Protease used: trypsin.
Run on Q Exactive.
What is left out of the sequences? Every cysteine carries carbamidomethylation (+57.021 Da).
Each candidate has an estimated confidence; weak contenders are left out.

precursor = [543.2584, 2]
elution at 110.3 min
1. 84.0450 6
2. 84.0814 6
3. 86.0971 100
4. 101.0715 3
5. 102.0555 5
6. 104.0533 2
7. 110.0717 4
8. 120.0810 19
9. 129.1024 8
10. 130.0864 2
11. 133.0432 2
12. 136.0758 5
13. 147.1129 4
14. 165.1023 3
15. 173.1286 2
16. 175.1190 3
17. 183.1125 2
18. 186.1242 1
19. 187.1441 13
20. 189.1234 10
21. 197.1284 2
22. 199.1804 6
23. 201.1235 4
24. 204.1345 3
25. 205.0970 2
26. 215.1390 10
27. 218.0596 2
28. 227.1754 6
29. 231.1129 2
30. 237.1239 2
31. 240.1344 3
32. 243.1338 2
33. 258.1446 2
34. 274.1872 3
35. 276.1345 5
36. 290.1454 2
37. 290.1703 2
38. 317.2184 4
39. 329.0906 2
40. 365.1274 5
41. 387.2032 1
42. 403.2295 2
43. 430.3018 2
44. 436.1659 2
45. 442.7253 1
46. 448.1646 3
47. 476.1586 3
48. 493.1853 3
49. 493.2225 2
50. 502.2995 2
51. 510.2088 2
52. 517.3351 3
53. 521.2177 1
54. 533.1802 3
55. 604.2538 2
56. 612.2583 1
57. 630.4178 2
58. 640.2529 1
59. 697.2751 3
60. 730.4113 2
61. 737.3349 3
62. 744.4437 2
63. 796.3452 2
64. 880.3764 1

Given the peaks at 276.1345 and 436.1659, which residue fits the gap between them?
Gap of 160.0314 observed, consistent with residue mass 160.0306 for cysteine (C) with carbamidomethylation.

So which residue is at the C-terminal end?
G, that is, glycine.

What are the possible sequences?
FQCGFGVTIG
Reliability: high
Other contenders: none in contention

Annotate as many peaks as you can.
189.1234 -> y2 +IG, 290.1703 -> y3 +T, 276.1345 -> b2 +FQ, 436.1659 -> b3 +C, 493.1853 -> b4 +G, 640.2529 -> b5 +F, 697.2751 -> b6 +G, 796.3452 -> b7 +V, 476.1586 -> b4-NH3, 612.2583 -> a5, 173.1286 -> internal VT-CO, 183.1125 -> internal VT-H2O, 187.1441 -> internal TI-CO, 197.1284 -> internal TI-H2O, 201.1235 -> internal VT, 205.0970 -> internal GF, 215.1390 -> internal TI, 218.0596 -> internal CG, 240.1344 -> internal GVT-H2O, 258.1446 -> internal GVT, 365.1274 -> internal CGF, 84.0450 -> imm(Q-NH3), 86.0971 -> imm(L/I), 101.0715 -> imm(Q), 120.0810 -> imm(F), 133.0432 -> imm(C(cam))
Probably co-isolated: EFNHINLELSLLGK, 3+, precursor 542.97. Ions: 147.1129 -> y1, 204.1345 -> y2, 317.2184 -> y3, 430.3018 -> y4, 517.3351 -> y5, 630.4178 -> y6